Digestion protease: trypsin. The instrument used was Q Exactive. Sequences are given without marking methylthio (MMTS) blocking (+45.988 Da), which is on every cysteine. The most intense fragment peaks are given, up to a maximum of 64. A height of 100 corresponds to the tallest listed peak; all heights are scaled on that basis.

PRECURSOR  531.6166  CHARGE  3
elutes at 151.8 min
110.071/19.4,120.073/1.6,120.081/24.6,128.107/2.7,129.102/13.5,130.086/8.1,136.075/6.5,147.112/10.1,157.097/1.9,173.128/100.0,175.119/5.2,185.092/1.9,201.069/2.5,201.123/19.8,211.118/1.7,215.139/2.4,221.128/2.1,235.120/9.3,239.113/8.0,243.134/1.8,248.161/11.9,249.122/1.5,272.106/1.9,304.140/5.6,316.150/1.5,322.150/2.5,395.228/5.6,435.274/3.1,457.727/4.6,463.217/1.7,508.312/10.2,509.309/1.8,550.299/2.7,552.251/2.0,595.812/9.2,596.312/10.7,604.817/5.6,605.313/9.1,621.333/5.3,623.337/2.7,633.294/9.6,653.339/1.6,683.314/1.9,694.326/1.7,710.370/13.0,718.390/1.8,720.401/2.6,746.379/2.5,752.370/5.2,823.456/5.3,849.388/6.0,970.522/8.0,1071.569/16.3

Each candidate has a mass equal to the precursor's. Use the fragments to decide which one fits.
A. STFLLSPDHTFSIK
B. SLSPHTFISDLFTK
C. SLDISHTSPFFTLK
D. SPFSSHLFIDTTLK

B, peptide SLSPHTFISDLFTK.

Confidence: 0.99
Identified fragments:
110.071 → immonium H
120.081 → immonium F
129.102 → y1-18
130.086 → y1-17
147.112 → y1
157.097 → internal SP-28
173.128 → a2
185.092 → internal SP
201.123 → b2
211.118 → internal HT-28
221.128 → internal TF-28
235.120 → internal PH
239.113 → internal HT
248.161 → y2
249.122 → internal TF
304.140 → internal SPH-18
316.150 → internal ISD
322.150 → internal SPH
395.228 → y3
463.217 → internal FISD
508.312 → y4
595.812 → y10-18(2+)
596.312 → y10-18(2+) M+1
604.817 → y10(2+)
623.337 → y5
653.339 → y11(2+)
710.370 → y6
752.370 → b7-18
823.456 → y7
970.522 → y8
1071.569 → y9